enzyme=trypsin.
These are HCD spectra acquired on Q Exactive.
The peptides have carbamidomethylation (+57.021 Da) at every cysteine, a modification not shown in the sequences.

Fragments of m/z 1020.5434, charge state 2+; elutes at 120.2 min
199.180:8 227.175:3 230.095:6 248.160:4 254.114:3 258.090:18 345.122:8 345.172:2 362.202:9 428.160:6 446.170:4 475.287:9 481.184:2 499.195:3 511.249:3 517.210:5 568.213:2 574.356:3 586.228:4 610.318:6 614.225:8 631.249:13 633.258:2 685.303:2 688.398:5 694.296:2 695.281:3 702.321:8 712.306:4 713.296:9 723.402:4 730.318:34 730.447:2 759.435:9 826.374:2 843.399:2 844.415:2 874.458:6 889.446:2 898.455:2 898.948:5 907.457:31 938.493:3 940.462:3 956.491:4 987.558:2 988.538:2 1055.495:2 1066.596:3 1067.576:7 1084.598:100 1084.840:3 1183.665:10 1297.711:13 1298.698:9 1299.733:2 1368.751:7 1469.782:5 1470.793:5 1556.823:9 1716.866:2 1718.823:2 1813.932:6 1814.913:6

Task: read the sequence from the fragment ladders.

From precursor m/z 1020.5434 and charge 2+, the neutral mass comes to 2039.072 Da.

For the y series, read from the C-terminus and start from water plus a proton (19.018):
y2 248.160: +229.142 = a mass that would fit K + T
y3 362.202: +114.042 = N
y4 475.287: +113.085 = L/I
y5 574.356: +99.069 = V
y6 688.398: +114.042 = N
y7 759.435: +71.037 = A
y8 874.458: +115.023 = D
y10 1084.598: +210.140 = a mass that would fit L/I + P
y11 1183.665: +99.067 = V
y12 1297.711: +114.046 = N
y13 1368.751: +71.040 = A
y14 1469.782: +101.031 = T
y15 1556.823: +87.041 = S
y16 1716.866: +160.043 = C(+57.02)
Subtracting the last y ion from MH+: 323.21 = residues left unassigned

b series, reading in from the N-terminus, initial value a proton (1.007):
b2 227.175: +226.168 = a mass that would fit L/I + L/I
b 956.491: +729.316 = residues left unassigned

Across the two ladders, b 227.175 to the complement of y 1716.866: 97.05 = P

Combined: (226.168 Da)PCSTANV(210.140 Da)DANVLN(229.142 Da). These steps give only the mass of each gap. Any L could be I.

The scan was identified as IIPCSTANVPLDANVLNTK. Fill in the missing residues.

- II: calculated 226.168, observed 226.168
- PL: calculated 210.137, observed 210.140
- TK: calculated 229.143, observed 229.142
Calculated mass 2039.072 Da; observed 2039.072 Da.

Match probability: 99%
Fragment assignments:
199.18  a_2
227.18  b_2
230.10  int PC-CO
248.16  y_2
258.09  int PC
345.12  int PCS
345.17  y_3-NH3
362.20  y_3
446.17  int PCST
475.29  y_4
511.25  int PLDAN
517.21  int PCSTA
574.36  y_5
610.32  int PLDANV
631.25  int PCSTAN
688.40  y_6
759.44  y_7
874.46  y_8
898.46  y_17-H2O 2+
898.95  y_17-NH3 2+
907.46  y_17 2+
956.49  b_9
1066.60  y_10-H2O
1067.58  y_10-NH3
1084.60  y_10
1183.67  y_11
1297.71  y_12
1368.75  y_13
1469.78  y_14
1470.79  y_14 iso1
1556.82  y_15
1716.87  y_16